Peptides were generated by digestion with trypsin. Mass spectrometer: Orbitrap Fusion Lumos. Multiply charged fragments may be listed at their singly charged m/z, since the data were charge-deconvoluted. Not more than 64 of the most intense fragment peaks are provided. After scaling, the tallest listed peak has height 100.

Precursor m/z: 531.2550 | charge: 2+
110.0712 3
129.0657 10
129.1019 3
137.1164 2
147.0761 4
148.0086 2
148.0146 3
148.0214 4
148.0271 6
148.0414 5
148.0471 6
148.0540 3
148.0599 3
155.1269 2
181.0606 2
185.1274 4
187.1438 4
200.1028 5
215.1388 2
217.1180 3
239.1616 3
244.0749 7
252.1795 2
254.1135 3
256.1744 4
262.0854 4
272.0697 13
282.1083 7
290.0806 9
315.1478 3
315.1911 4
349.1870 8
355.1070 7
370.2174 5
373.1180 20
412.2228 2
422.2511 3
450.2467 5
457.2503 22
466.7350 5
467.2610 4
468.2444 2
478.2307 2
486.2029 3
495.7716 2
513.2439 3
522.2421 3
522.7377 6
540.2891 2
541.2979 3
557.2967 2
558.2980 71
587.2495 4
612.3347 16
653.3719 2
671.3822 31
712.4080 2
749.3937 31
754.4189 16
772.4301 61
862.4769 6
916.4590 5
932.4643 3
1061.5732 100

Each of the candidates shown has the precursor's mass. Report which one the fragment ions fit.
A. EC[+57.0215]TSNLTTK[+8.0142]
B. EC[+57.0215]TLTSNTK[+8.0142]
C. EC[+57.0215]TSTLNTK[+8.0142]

(B)
Match counts for b and y ions: 7 for A, 10 for B and 8 for C.

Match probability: 99%
Marked peaks: y(1)-H2O = 137.1164; y(1) = 155.1269; internal-TL-CO = 187.1438; internal-TL = 215.1388; y(2) = 256.1744; a(2) = 262.0854; b(2)-H2O = 272.0697; b(2) = 290.0806; y(3) = 370.2174; b(3)-H2O = 373.1180; y(4) = 457.2503; y(8)²⁺ = 466.7350; b(4)-H2O = 486.2029; precursor-NH3²⁺ = 522.7377; y(5)-H2O = 540.2891; y(5) = 558.2980; b(5)-H2O = 587.2495; y(6)-H2O = 653.3719; y(6) = 671.3822; y(7)-H2O = 754.4189; y(7) = 772.4301; y(8) = 932.4643